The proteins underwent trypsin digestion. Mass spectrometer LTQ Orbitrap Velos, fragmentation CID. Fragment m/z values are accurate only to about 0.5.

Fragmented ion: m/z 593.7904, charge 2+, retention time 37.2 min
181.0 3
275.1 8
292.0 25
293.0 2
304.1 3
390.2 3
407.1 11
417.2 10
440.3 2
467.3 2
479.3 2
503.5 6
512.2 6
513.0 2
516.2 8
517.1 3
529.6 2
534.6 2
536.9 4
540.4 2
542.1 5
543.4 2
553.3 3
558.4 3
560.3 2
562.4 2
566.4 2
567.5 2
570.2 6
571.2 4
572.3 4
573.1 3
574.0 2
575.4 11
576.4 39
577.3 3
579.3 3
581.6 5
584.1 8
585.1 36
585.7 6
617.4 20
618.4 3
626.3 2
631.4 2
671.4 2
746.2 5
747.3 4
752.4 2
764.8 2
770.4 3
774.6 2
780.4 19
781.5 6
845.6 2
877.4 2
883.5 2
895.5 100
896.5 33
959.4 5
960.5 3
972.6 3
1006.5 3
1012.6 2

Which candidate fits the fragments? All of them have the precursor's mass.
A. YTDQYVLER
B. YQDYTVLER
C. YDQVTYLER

Choose B, YQDYTVLER. b and y ions with a match: 8 for A, 15 for B and 9 for C.

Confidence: firm, 99%
Peaks accounted for: 895.5 is y7, 585.1 is precursor-H2O++, 896.5 is y7 iso1, 292.0 is b2, 617.4 is y5, 780.4 is y6, 407.1 is b3, 417.2 is y3, 516.2 is y4, 275.1 is b2-NH3, 570.2 is b4, 512.2 is y8++, 781.5 is y6 iso1, 618.4 is y5 iso1, 304.1 is y2, 1006.5 is y8-NH3, 770.4 is b6, 517.1 is y4 iso1, 390.2 is b3-NH3, 877.4 is y7-H2O, 883.5 is b7